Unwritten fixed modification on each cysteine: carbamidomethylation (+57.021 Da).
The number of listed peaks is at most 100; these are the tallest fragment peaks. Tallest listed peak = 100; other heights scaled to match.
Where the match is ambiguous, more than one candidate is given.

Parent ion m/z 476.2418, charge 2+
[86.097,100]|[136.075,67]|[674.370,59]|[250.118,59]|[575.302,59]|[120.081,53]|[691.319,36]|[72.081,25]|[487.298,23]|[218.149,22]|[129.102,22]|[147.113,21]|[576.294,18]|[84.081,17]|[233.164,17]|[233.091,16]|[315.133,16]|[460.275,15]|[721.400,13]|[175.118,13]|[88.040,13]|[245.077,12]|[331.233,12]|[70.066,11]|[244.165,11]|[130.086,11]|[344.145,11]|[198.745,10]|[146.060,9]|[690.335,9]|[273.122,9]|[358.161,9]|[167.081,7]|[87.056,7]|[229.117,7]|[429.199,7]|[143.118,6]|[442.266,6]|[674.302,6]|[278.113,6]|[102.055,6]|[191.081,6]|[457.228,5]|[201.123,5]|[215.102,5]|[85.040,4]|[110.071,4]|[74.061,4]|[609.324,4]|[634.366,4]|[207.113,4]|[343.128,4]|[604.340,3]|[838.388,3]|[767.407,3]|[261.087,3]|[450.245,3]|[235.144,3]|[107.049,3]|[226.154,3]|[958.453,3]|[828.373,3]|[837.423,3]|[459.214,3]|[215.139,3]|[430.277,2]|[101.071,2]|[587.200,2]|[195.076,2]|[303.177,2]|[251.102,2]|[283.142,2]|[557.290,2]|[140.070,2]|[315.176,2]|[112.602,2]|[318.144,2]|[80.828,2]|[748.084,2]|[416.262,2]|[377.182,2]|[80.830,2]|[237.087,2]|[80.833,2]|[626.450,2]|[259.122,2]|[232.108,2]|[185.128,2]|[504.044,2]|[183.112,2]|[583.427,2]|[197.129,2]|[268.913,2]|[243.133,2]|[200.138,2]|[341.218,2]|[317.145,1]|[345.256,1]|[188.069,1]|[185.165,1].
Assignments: Imm-V (72.081); Imm-K-NH3 (84.081); Imm-L/I (86.097); a1 (87.056); Imm-D (88.040); Imm-E (102.055); y1-H2O (129.102); y1-NH3 (130.086); Imm-Y (136.075); y1 (147.113); int(LA) (185.128); y2-H2O (200.138); y2-NH3 (201.123); int(VD) (215.102); int(EL-CO) (215.139); y2 (218.149); int(EL) (243.133); int(DE) (245.077); a2 (250.118); b2-NH3 (261.087); b2 (278.113); y3 (331.233); int(VDE) (344.145); int(DEL) (358.161); b3 (377.182); int(DELA) (429.199); y4-H2O (442.266); int(VDEL) (457.228); y4 (460.275); y5-H2O (557.290); y5 (575.302); y6 (674.370)
Peptide candidates:
- NYVDELAK 99%
Formula: C42H66N10O15; Precursor mass error: -2.0 ppm; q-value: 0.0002; Species: Schistosoma mansoni; Neutral mass: 950.469 Da

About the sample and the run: Taxonomy: Schistosoma mansoni. Reanalysis of shotgun proteomics data from dissected esophageal fragments of adult Schistosoma mansoni worms, aimed at characterising esophageal gland proteins (such as MEG proteins) as potential vaccine antigens. The original design compared esophageal fragments with the posterior male body as a reference proteome. Sample details: material: esophageal fragment of adult worm; time: adult, 45 days after mouse infection. The proteins were cleaved with trypsin. Acquired on Q Exactive HF.